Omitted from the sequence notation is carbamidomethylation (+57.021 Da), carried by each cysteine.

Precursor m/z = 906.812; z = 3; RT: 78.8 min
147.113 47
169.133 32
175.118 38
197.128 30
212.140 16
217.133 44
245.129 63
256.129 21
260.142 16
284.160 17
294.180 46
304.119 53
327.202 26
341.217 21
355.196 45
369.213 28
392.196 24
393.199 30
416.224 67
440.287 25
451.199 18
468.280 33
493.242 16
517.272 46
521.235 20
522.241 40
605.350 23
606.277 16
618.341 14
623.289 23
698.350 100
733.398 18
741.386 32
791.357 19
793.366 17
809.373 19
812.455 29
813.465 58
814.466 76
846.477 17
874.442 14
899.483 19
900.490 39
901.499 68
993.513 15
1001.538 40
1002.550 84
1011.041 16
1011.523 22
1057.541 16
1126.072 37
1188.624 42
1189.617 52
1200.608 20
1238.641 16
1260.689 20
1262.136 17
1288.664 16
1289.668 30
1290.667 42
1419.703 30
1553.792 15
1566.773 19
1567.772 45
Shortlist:
1. VPSAIHQLYLDSNRIEAIPSGYFK 99%
Modifications: none | Matched intensity: 30% | Backbone bonds with an ion: 12 of 23 | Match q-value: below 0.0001 | Protein's organism: Bos taurus | Measured neutral mass: 2717.414 Da | Order not fixed by the main ion series: V1-P2, Y9-D11, S12-I15, E16-I18, P19-Y22
Fragment assignments:
y1	147.113
a2	169.133
b2	197.128
internal PSA	256.129
b3	284.160
y2	294.180
a4	327.202
b4	355.196
internal PSAI	369.213
a5	440.287
b5	468.280
y6	698.350
b7	733.398
y13²⁺	741.386
b8	846.477
y17²⁺	993.513
b18²⁺	1011.041
y9	1011.523
y18²⁺	1057.541
y19²⁺	1126.072

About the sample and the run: Source species: Bos taurus. The sample: material: anterior pituitary; time: 21 weeks of age. Proteins were digested with trypsin. Instrument: Q Exactive HF; fragmentation: HCD.